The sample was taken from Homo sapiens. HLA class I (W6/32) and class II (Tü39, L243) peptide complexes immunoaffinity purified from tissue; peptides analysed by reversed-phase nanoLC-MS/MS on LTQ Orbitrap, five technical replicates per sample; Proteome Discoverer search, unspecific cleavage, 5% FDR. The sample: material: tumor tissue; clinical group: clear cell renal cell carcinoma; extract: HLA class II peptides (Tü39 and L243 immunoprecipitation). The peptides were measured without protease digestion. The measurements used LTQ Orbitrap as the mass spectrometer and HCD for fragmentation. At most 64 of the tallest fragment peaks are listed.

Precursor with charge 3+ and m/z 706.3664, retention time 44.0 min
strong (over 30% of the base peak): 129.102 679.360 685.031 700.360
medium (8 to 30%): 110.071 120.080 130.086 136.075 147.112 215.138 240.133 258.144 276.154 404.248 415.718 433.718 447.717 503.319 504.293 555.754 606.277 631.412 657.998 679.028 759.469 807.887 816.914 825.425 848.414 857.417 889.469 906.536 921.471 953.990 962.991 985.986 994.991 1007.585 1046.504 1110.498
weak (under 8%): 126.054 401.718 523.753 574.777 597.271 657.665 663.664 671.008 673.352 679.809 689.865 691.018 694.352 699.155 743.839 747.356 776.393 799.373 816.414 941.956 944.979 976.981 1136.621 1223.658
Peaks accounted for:
| m/z | ion |
|---|---|
| 120.080 | imm F |
| 129.102 | y1-H2O+ |
| 130.086 | y1-NH3+ |
| 147.112 | y1+ |
| 258.144 | y2-H2O+ |
| 276.154 | y2+ |
| 404.248 | y3+ |
| 447.717 | b6++ |
| 503.319 | y4+ |
| 504.293 | y8++ |
| 555.754 | b8++ |
| 597.271 | b9-H2O++ |
| 606.277 | b9++ |
| 631.412 | y5+ |
| 663.664 | y15+++ |
| 679.809 | b10++ |
| 685.031 | prec-CH4SO+++ |
| 700.360 | prec-H2O+++ |
| 743.839 | b11++ |
| 747.356 | b5+ |
| 759.469 | y6+ |
| 799.373 | b12-NH3++ |
| 807.887 | b12++ |
| 848.414 | b13-H2O++ |
| 857.417 | b13++ |
| 906.536 | y7+ |
| 921.471 | b14++ |
| 962.991 | y15-CH4SO++ |
| 976.981 | b15-H2O++ |
| 985.986 | b15++ |
| 994.991 | y15++ |
| 1007.585 | y8+ |
| 1046.504 | b8-CH4SO+ |
| 1110.498 | b8+ |
| 1136.621 | y9+ |
| 1223.658 | y10+ |
Proposed sequence: KM[Oxidation]REWFSETFQKVKEK (prob. 0.98)
PTMs: oxidation on M2
Molecular formula: C96H149N25O27S
Calculated mass: 2116.0775 Da
Share of listed intensity explained: 68%
Bond coverage: 12 of 15
Protein match: Apolipoprotein C-I (APOC1, P02654)
Species: Homo sapiens
Measured neutral mass: 2116.077 Da